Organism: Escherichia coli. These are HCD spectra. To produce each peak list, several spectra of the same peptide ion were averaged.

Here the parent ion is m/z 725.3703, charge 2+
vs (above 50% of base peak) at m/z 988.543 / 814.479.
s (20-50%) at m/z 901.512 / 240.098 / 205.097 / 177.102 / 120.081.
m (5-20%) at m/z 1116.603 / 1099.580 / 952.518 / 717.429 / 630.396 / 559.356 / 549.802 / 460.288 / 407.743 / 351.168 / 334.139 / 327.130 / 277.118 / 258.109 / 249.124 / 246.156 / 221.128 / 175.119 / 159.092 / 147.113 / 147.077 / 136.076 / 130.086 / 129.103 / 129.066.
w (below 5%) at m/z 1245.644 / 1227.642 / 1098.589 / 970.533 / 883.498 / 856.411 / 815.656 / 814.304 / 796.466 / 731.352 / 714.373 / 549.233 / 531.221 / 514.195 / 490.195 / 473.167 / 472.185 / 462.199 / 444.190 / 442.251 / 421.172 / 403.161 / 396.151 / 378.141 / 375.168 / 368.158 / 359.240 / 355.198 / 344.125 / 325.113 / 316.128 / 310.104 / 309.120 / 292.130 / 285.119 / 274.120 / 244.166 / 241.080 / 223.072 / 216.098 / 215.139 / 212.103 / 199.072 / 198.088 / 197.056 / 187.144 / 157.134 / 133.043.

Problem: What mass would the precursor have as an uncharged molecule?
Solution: 1448.726 Da, from (m/z − 1.00728) × 2.

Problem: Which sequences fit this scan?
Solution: GFEQSSPSAVTLAR
Probability correct: 99%

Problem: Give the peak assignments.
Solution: F immonium 120.081, y1 175.119, a2 177.102, internal TL-CO 187.144, internal QS-H2O 198.088, b2 205.097, internal TL 215.139, internal QS 216.098, internal EQ-H2O 240.098, y2 246.156, internal FE-CO 249.124, internal EQ 258.109, internal FE 277.118, b3-H2O 316.128, b3 334.139, internal PSAV 355.198, y3 359.240, y8(2+) 407.743, y9-H2O(2+) 442.251, b4-H2O 444.190, y4 460.288, b4 462.199, b5-H2O 531.221, b5 549.233, y11-H2O(2+) 549.802, y5 559.356, y6 630.396, y7 717.429, y8-H2O 796.466, y8 814.479, y9-H2O 883.498, y9 901.512, y10-H2O 970.533, y10 988.543, y11-H2O 1098.589, y11-NH3 1099.580, y11 1116.603, y12-H2O 1227.642, y12 1245.644

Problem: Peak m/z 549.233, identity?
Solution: Ion b5 is the peak at m/z 549.233: the first 5 residues (GFEQS), charge 1+.

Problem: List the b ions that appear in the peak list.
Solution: b2, b3, b4 and b5.

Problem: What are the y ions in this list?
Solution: y1, y2, y3, y4, y5, y6, y7, y8, y9, y10, y11 and y12.